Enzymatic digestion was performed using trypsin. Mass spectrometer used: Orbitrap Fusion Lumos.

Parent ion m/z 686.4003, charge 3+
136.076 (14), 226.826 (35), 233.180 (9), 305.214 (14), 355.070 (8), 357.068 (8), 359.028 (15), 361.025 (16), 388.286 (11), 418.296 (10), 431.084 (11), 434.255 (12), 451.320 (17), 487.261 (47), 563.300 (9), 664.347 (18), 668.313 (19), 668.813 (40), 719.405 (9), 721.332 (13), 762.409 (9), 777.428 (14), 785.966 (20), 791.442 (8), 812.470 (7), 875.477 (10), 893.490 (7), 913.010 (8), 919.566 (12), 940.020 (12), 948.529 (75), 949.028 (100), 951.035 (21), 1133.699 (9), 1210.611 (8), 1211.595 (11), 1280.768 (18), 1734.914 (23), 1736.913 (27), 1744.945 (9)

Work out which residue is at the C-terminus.
The residue is arginine (R).

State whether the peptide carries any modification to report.
Yes; a TMTpro tag on the N-terminus and a TMTpro tag on K8.

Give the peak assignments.
487.261 = y5 | 919.566 = y6 | 1133.699 = y8 | 1280.768 = y9 | 812.470 = y12 2+ | 434.255 = b1 | 563.300 = b2 | 664.347 = b3 | 777.428 = b4 | 785.966 = b8 2+ | 305.214 = cleaved tag

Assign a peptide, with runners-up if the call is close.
{"[+304.2071]-EETIFTLK[+304.2071]PGTGR": "confident, 99%"}

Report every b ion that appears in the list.
b1, b2, b3, b4 and b8.

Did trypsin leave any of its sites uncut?
No missed sites.